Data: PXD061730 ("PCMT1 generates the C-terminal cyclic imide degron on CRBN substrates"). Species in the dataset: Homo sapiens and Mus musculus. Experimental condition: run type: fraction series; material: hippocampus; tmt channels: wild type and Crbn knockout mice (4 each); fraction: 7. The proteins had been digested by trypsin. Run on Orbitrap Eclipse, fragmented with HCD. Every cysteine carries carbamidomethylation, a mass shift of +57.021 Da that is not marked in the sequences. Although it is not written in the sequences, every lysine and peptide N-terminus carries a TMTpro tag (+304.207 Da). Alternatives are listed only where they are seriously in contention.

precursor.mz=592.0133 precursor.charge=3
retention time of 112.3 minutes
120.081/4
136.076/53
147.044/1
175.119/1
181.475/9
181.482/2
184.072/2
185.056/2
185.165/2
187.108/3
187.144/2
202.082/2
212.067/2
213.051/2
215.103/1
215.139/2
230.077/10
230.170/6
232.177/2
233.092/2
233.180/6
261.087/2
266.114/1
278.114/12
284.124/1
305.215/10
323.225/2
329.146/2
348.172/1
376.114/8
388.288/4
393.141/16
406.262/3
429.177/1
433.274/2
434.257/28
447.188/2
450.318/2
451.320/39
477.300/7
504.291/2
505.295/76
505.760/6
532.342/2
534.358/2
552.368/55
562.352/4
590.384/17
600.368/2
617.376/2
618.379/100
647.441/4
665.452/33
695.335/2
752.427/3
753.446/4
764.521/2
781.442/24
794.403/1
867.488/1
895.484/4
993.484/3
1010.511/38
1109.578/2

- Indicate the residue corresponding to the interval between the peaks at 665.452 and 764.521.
  The peaks are 99.069 apart, matching valine (V) with residue mass 99.068.

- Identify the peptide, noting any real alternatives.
  EAIYNDVLTK [firm, 99%]

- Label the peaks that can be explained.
  136.076: Imm-Y; 187.108: internal DV-28; 187.144: internal LT-28; 202.082: internal ND-28; 215.103: internal DV; 215.139: internal LT; 230.077: internal ND; 278.114: internal YN; 305.215: tag ion; 329.146: internal NDV; 393.141: internal YND; 406.262: a1; 434.257: b1; 451.320: y1; 477.300: a2; 505.295: b2; 534.358: y2-18; 552.368: y2; 590.384: a3; 600.368: b3-18; 618.379: b3; 647.441: y3-18; 665.452: y3; 753.446: a4; 764.521: y4; 781.442: b4; 867.488: a5; 895.484: b5; 993.484: b6-17; 1010.511: b6; 1109.578: b7

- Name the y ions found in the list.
  y1, y2, y3 and y4.

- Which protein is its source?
  Transcriptional regulator ATRX (ATRX, P46100, Homo sapiens), residues 2388 to 2397 (shared; other genes: 1).

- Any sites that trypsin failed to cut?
  Missed sites: 0.

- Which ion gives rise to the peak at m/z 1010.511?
  The ion b6 accounts for m/z 1010.511: the first 6 residues (EAIYND), charge 1+.